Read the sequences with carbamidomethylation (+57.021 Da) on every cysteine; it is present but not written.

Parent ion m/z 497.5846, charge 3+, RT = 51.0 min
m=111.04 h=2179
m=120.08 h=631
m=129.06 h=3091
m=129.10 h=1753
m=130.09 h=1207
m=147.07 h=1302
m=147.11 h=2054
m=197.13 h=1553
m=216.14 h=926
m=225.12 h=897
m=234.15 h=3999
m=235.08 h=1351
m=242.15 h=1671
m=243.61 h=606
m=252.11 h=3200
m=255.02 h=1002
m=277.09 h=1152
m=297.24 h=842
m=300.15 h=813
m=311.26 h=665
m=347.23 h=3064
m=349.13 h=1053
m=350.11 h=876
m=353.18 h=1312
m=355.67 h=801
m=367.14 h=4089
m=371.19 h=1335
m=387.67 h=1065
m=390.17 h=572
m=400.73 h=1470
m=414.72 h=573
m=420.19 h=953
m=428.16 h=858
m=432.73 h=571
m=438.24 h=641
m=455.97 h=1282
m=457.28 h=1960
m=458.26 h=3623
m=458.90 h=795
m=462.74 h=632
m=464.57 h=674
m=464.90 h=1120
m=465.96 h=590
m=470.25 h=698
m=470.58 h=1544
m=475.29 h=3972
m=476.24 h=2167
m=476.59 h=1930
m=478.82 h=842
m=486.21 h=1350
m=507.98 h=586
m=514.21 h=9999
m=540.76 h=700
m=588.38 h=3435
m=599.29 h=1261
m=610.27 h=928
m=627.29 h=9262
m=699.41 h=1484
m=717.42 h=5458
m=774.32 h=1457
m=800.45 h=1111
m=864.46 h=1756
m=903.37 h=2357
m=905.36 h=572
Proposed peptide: NHDFLM[+15.9949]EIQLSK
Match confidence: 0.99
PTMs: oxidation on M6 | Calculated monoisotopic mass: 1489.7235 Da | Error: +5.7 ppm | Intensity explained: 73% | Species: Homo sapiens | Stretches of unproven order: N1-H2
Marked peaks: imm F = 120.08, y_1-H2O = 129.10, y_1-NH3 = 130.09, y_1 = 147.11, y_2-H2O = 216.14, y_2 = 234.15, b_2-NH3 = 235.08, int(IQ) = 242.15, b_2 = 252.11, int(M[+15.9949]E) = 277.09, y_3 = 347.23, b_3-H2O = 349.13, b_3-NH3 = 350.11, int(EIQ-H2O) = 353.18, b_3 = 367.14, int(EIQ) = 371.19, b_6^2+ = 387.67, int(LM[+15.9949]E) = 390.17, y_7-CH4SO^2+ = 400.73, y_7^2+ = 432.73, y_4-H2O = 457.28, y_4-NH3 = 458.26, y_4 = 475.29, a_4 = 486.21, b_4 = 514.21, y_5 = 588.38, a_5 = 599.29, b_5-NH3 = 610.27, b_5 = 627.29, y_6-H2O = 699.41, y_6 = 717.42, b_6 = 774.32, y_7-CH4SO = 800.45, y_7 = 864.46, b_7 = 903.37

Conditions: Sampled organism(s): Homo sapiens. Protease used: trypsin. Fragmentation technique: HCD.